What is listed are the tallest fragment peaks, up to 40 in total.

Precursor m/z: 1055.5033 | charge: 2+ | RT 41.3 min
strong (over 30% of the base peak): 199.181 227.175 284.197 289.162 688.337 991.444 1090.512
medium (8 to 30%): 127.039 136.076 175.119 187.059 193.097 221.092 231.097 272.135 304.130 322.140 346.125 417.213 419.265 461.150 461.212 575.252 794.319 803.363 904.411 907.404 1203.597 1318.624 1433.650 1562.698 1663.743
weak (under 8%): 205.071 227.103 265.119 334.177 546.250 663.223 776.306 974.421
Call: ILGYTEDDIVSTDLNGDNR (prob. 99%)
Mods: none | Matched intensity: 90% | Bonds covered: 16 of 18 | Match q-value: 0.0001 | Specificity: one end was not made by the enzyme
Peak annotations:
175.119  y1
289.162  y2
461.212  y4
575.252  y5
688.337  y6
803.363  y7
904.411  y8
991.444  y9
1090.512  y10
1203.597  y11
1318.624  y12
1433.650  y13
1562.698  y14
1663.743  y15
227.175  b2
284.197  b3
907.404  b8
272.135  y2-NH3
974.421  y9-NH3
199.181  a2
193.097  internal GY-CO
221.092  internal GY
231.097  internal TE
265.119  internal YT
304.130  internal GYT-H2O
322.140  internal GYT
334.177  internal LGY
346.125  internal TED
461.150  internal TEDD
136.076  immonium Y

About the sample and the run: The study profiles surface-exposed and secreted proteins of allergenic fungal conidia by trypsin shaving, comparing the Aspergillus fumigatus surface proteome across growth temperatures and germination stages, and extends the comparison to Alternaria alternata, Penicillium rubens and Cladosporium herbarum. Proteins were proteolysed with trypsin. What were the spectra measured on? Q Exactive.